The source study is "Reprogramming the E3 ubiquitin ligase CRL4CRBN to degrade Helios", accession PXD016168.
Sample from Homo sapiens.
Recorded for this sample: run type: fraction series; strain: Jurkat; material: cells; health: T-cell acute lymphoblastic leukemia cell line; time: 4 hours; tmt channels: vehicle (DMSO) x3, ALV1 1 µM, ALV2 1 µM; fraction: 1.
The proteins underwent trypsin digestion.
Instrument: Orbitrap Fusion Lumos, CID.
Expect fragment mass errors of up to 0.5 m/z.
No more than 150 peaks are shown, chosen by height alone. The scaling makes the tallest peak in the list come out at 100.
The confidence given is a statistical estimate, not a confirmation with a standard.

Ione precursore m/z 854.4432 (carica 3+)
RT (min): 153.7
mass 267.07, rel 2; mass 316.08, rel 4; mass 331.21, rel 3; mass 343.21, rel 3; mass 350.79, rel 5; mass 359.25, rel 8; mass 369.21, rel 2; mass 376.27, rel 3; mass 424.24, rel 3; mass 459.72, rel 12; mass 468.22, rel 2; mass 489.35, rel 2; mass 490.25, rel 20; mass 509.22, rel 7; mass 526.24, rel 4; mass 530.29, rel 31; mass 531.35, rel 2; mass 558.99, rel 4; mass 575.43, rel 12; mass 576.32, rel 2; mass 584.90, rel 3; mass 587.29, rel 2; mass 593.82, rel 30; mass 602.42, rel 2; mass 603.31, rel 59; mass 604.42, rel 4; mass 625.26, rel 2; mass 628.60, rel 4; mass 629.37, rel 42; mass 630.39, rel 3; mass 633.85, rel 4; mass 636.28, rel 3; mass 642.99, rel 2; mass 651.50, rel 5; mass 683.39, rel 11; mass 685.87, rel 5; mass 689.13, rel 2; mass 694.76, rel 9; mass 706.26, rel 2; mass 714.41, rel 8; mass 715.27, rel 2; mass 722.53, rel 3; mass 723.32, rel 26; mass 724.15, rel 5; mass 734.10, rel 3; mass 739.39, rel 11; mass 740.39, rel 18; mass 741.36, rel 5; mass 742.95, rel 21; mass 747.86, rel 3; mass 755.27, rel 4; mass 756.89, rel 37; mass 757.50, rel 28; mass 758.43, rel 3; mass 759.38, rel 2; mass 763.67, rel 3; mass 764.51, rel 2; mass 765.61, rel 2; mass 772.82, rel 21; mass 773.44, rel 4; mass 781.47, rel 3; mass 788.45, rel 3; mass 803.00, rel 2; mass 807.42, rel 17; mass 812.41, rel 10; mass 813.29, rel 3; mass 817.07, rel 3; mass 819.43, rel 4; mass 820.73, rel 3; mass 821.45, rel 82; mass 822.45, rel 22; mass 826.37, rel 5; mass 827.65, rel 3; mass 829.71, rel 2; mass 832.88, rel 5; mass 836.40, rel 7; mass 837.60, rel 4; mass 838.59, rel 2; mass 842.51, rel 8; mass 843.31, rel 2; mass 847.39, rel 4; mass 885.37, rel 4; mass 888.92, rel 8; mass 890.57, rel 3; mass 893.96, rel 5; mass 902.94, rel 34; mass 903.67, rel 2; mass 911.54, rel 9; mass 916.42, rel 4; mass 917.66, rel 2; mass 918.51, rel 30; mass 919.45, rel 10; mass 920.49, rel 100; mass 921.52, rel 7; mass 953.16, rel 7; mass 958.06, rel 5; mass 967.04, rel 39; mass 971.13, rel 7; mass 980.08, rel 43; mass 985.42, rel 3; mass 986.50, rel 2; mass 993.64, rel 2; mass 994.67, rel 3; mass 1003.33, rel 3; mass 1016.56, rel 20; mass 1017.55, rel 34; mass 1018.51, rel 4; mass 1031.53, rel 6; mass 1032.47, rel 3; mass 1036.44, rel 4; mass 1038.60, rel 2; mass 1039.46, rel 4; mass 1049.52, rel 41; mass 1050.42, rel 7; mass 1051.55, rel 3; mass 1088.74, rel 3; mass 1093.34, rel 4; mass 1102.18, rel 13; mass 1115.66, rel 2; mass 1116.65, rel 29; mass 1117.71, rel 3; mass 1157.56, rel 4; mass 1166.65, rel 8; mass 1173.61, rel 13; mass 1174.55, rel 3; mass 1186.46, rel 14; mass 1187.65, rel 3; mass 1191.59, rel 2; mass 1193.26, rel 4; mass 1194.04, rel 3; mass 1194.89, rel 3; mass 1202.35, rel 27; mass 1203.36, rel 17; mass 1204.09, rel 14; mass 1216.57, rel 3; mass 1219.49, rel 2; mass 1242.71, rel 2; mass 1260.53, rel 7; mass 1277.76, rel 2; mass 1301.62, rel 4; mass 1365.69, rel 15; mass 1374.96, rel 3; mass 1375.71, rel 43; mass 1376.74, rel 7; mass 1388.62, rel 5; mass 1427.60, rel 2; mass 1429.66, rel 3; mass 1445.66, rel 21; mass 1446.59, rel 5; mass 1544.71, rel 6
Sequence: [TMT6plex]-EMIPFAVVGSDHEYQVN[Ammonia-loss]GK[TMT6plex]
Chance of being right: 0.75
Observed mass: 2560.308 Da
Marked peaks: a1 = 331.21, b1 = 359.25, y1 = 376.27, b6^2 = 459.72, b2 = 490.25, y3 = 530.29, y3 13C = 531.35, y8^2 = 593.82, b3 = 603.31, b3 13C = 604.42, y4 = 629.37, y4 13C = 630.39, b4-NH3 = 683.39, y10^2 = 694.76, y11-H2O^2 = 714.41, y11^2 = 723.32, y5-H2O = 739.39, y5-NH3 = 740.39, y5-NH3 13C = 741.36, b12^2 = 756.89, y5 = 757.50, y5 13C = 758.43, y12^2 = 772.82, b13-H2O^2 = 812.41, b13^2 = 821.45, b5 = 847.39, b14^2 = 902.94, b6 = 918.51, b6 13C = 919.45, y6 = 920.49, y6 13C = 921.52, b15^2 = 967.04, y16^2 = 980.08, b16^2 = 1016.56, b7 = 1017.55, b7 13C = 1018.51, y7-H2O = 1031.53, y7 = 1049.52, y7 13C = 1050.42, y18^2 = 1102.18, b8 = 1116.65, b8 13C = 1117.71, b9 = 1173.61, b9 13C = 1174.55, y8 = 1186.46, y8 13C = 1187.65, y9 = 1301.62, b11 = 1375.71, b11 13C = 1376.74, y10 = 1388.62, y11 = 1445.66, y11 13C = 1446.59, y12 = 1544.71